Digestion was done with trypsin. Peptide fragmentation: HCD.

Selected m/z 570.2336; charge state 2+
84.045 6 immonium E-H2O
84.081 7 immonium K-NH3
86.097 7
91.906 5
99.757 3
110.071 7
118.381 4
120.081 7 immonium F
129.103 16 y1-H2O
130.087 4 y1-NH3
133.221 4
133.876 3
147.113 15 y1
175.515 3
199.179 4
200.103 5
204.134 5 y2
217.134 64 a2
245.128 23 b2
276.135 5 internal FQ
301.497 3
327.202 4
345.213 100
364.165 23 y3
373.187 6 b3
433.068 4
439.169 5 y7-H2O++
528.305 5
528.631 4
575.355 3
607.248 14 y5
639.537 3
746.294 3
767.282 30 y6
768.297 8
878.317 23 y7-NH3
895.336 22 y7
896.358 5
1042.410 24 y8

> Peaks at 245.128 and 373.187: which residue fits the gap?
Measured gap 128.059 versus residue mass 128.059: a match to glutamine (Q).

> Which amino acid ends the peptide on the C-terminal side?
The residue is lysine (K).

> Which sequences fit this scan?
PFQC[Carbamidomethyl]NEC[Carbamidomethyl]GK (confidence 99%)

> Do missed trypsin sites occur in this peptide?
The peptide contains none.